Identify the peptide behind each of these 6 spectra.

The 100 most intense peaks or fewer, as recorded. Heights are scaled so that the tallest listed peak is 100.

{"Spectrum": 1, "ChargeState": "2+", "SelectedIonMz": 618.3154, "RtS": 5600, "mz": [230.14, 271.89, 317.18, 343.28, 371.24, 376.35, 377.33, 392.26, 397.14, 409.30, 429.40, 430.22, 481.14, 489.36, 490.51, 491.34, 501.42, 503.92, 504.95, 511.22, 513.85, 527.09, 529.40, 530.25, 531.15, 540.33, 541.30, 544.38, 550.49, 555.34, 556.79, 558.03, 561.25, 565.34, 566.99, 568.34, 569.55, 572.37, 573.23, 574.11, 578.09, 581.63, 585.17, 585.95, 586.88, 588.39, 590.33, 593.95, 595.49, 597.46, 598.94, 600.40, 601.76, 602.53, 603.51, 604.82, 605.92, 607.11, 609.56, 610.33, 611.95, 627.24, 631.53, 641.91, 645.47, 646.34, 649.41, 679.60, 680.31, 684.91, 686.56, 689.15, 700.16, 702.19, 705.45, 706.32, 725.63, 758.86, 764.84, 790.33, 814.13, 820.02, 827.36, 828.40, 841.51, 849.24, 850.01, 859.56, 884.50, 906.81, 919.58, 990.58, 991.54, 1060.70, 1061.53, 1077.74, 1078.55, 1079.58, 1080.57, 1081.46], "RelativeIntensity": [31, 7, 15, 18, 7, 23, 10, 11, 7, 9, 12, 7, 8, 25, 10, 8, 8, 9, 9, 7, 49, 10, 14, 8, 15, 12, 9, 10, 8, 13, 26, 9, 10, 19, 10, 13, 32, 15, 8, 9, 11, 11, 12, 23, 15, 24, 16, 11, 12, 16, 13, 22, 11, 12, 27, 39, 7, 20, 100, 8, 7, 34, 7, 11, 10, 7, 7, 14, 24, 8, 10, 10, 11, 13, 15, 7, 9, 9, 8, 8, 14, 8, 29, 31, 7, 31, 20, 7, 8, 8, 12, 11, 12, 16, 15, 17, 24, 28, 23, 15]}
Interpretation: [+229.1629]-SYEAFYAR
Estimated confidence: almost certain, 98%
Mods: a TMT 6/10/11-plex tag on the N-terminus | Share of listed intensity explained: 15% | Source protein: Protein TANC1 (TANC1, Q9C0D5)
Identified fragments: 409.30: y3 | 627.24: y5 | 919.58: y7 | 317.18: b1 | 680.31: b4 | 827.36: b5 | 990.58: b6 | 609.56: prec-H2O++

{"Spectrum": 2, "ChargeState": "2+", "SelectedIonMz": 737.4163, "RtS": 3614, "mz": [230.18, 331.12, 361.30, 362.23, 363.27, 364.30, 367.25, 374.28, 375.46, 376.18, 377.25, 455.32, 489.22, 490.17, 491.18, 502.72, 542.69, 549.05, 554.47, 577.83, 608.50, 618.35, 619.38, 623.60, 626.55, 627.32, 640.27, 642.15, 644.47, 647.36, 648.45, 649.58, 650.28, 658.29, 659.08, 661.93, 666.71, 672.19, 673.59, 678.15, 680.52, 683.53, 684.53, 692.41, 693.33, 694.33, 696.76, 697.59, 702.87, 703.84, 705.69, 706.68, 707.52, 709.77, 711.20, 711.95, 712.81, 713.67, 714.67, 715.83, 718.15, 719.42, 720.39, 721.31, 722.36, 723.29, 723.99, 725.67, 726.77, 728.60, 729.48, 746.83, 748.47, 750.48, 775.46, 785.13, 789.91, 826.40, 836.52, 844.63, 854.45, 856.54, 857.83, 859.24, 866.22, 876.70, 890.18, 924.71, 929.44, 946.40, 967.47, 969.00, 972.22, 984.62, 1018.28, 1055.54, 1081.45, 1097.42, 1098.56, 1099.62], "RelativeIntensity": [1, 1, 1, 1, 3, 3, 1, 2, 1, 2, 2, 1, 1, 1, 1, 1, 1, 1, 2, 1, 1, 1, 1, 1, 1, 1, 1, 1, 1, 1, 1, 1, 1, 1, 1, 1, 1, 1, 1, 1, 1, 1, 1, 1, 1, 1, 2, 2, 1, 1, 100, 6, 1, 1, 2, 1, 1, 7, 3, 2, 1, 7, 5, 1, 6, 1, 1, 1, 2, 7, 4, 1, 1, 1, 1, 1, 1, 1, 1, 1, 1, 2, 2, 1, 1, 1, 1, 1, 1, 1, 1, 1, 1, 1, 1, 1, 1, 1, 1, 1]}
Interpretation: [+229.1629]-M[+15.9949]LQHAASNK[+229.1629]
Estimated confidence: highly likely, 90%
Mods: a TMT 6/10/11-plex tag on the N-terminus, oxidation on M1 and a TMT 6/10/11-plex tag on K9 | Share of listed intensity explained: 7% | Source protein: Ras GTPase-activating-like protein IQGAP1 (IQGAP1, P46940)
Identified fragments: 719.42: y5 | 377.25: b1 | 728.60: prec-H2O++

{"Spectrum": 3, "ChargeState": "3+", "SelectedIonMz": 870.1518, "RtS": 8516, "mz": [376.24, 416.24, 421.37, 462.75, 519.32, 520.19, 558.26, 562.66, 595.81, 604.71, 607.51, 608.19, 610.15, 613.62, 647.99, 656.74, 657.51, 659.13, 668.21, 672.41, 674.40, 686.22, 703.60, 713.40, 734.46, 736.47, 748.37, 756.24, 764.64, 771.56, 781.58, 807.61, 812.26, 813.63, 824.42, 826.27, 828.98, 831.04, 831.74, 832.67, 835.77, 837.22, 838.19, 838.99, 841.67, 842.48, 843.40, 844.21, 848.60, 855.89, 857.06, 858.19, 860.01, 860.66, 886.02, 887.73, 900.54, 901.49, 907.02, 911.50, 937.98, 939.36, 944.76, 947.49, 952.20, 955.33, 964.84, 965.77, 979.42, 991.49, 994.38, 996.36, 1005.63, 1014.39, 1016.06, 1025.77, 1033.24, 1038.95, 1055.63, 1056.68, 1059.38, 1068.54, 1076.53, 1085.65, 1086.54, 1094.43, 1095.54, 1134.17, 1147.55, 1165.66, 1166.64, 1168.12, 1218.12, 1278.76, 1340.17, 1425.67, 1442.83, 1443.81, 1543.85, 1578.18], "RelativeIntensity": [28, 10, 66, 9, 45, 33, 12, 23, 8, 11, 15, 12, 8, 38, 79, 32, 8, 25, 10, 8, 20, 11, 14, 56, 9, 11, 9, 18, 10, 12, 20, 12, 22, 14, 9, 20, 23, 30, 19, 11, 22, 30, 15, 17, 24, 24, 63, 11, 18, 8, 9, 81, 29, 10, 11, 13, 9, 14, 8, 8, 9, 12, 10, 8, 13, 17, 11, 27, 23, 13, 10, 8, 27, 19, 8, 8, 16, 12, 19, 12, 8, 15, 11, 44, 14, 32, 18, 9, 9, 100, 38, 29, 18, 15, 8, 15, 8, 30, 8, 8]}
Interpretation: [+229.1629]-LAQEAVTLSTSLPLSSSSSVFVR
Estimated confidence: highly likely, 90%
Mods: a TMT 6/10/11-plex tag on the N-terminus | Share of listed intensity explained: 27% | Source protein: Dual E2 ubiquitin-conjugating enzyme/E3 ubiquitin-protein ligase BIRC6 (BIRC6, Q9NR09)
Identified fragments: 421.37: y3 | 607.51: y5 | 781.58: y7 | 955.33: y9 | 1068.54: y10 | 1165.66: y11 | 1278.76: y12 | 841.67: b6 | 1055.63: b8 | 1443.81: b12 | 1094.43: b20++ | 1168.12: b21++ | 713.40: b12-H2O++ | 1085.65: b20-H2O++ | 1056.68: b8 M+1 | 1166.64: y11 M+1

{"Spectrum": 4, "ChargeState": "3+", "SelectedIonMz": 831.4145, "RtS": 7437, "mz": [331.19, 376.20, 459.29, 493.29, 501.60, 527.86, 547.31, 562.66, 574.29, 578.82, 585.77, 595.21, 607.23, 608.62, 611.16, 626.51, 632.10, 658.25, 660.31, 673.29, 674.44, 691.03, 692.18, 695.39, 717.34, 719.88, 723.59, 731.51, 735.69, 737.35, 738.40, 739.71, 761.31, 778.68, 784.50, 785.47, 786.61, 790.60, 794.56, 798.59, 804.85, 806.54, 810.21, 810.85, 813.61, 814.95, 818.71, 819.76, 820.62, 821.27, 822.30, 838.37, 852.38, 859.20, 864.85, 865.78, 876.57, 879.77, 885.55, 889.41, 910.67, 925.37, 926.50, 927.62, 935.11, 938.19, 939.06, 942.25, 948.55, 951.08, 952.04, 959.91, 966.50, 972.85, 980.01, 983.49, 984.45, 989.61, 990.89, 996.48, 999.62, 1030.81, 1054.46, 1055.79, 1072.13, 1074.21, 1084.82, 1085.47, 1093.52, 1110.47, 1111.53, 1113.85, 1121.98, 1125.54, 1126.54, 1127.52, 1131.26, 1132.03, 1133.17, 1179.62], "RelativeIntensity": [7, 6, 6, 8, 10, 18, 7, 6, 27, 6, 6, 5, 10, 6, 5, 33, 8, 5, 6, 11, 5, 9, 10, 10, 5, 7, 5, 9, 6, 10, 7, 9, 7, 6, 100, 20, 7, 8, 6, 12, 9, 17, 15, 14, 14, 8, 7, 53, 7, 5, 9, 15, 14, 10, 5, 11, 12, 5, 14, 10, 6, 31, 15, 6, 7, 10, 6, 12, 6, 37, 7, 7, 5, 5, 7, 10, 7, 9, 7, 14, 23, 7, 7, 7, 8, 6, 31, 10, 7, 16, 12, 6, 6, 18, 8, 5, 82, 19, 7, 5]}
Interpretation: [+229.1629]-TIGSTYMAASGLNASTYDQVGR
Estimated confidence: highly likely, 90%
Mods: a TMT 6/10/11-plex tag on the N-terminus | Share of listed intensity explained: 39% | Source protein: Adenylate cyclase type 6 (ADCY6, O43306)
Identified fragments: 459.29: y4 | 574.29: y5 | 737.35: y6 | 838.37: y7 | 925.37: y8 | 996.48: y9 | 1110.47: y10 | 719.88: y14++ | 852.38: b6 | 983.49: b7 | 1054.46: b8 | 1125.54: b9 | 784.50: b14++ | 959.91: b17++ | 1131.26: b20++ | 626.51: b11-H2O++ | 951.08: b17-H2O++ | 926.50: y8 M+1 | 984.45: b7 M+1 | 1111.53: y10 M+1 | 1126.54: b9 M+1

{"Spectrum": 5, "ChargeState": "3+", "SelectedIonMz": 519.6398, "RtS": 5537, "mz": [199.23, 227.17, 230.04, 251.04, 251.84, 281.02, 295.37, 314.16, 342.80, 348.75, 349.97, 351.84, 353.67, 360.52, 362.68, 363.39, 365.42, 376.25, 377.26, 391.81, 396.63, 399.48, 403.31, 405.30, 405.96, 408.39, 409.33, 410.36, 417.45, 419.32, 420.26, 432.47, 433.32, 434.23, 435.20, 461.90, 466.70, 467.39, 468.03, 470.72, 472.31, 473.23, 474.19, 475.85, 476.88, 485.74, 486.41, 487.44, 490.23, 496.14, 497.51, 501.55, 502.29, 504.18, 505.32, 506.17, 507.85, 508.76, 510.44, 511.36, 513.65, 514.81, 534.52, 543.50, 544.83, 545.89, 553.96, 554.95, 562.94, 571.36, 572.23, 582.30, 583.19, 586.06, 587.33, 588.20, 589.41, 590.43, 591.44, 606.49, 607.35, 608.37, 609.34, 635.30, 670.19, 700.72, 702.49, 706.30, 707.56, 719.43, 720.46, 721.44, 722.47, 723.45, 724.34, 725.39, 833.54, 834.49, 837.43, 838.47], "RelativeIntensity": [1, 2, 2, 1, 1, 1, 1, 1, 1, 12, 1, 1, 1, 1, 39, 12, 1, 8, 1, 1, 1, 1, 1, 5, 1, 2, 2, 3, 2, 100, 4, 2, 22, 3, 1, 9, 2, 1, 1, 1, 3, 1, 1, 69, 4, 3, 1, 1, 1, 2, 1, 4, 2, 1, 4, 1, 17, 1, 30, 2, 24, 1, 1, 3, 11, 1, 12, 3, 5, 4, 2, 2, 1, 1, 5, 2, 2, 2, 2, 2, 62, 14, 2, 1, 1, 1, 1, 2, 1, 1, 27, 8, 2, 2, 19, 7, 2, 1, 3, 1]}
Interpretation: [+229.1629]-IEDHLLSSGK[+229.1629]
Estimated confidence: almost certain, 99%
Mods: a TMT 6/10/11-plex tag on the N-terminus and a TMT 6/10/11-plex tag on K10 | Share of listed intensity explained: 74% | Source protein: Tumor necrosis factor receptor superfamily member 10B (TNFRSF10B, O14763)
Identified fragments: 376.25: y1 | 433.32: y2 | 607.35: y4 | 720.46: y5 | 417.45: y6++ | 485.74: y7++ | 543.50: y8++ | 472.31: b2 | 587.33: b3 | 724.34: b4 | 837.43: b5 | 419.32: b5++ | 475.85: b6++ | 562.94: b8++ | 591.44: b9++ | 502.29: y3-H2O | 589.41: y4-H2O | 510.44: b7-H2O++ | 553.96: b8-H2O++ | 362.68: b4++ or y8+++ | 513.65: prec-H2O+++ | 377.26: y1 M+1 | 434.23: y2 M+1 | 588.20: b3 M+1 | 608.37: y4 M+1 | 721.44: y5 M+1 | 725.39: b4 M+1 | 838.47: b5 M+1

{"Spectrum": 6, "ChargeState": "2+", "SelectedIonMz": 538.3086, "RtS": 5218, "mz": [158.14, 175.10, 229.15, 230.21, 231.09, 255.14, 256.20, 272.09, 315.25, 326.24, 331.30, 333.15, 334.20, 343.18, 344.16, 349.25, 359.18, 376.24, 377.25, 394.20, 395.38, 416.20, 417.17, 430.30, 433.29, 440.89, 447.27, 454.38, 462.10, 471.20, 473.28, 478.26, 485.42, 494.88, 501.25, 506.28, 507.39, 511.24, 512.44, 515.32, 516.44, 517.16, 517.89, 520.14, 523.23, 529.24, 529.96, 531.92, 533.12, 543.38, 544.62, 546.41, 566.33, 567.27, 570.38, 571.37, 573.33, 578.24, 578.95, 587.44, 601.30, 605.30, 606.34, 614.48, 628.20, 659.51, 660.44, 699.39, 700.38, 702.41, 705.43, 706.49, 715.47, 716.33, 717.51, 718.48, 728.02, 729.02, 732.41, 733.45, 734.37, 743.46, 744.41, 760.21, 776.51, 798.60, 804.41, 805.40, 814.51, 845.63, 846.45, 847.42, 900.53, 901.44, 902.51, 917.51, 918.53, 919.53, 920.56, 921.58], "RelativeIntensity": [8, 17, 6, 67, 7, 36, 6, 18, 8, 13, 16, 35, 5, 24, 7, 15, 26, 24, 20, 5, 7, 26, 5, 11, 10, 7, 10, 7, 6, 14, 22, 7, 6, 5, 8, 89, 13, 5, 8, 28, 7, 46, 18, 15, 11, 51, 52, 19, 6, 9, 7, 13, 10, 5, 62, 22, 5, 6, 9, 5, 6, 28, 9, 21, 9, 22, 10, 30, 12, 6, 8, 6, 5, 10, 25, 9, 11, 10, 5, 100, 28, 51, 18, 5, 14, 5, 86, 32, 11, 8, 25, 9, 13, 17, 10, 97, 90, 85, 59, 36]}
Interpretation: [+229.1629]-FEVQAPR
Estimated confidence: almost certain, 99%
Mods: a TMT 6/10/11-plex tag on the N-terminus | Share of listed intensity explained: 35% | Source protein: 2'-5'-oligoadenylate synthase 1 (OAS1, P00973)
Identified fragments: 175.10: y1 | 272.09: y2 | 343.18: y3 | 471.20: y4 | 570.38: y5 | 699.39: y6 | 377.25: b1 | 506.28: b2 | 605.30: b3 | 733.45: b4 | 804.41: b5 | 901.44: b6 | 158.14: y1-NH3 | 587.44: b3-H2O | 715.47: b4-H2O | 349.25: a1 | 478.26: a2 | 705.43: a4 | 529.24: prec-H2O++ | 507.39: b2 M+1 | 571.37: y5 M+1 | 606.34: b3 M+1 | 700.38: y6 M+1 | 734.37: b4 M+1 | 805.40: b5 M+1 | 902.51: b6 M+1

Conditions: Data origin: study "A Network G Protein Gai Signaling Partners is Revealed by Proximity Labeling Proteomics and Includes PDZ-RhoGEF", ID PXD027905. The sample was taken from Homo sapiens. Enzymatic digestion was performed using trypsin. Tandem mass spectra were obtained on Orbitrap Fusion by means of CID fragmentation. Fragments were measured at unit resolution, so match them within 0.5 m/z.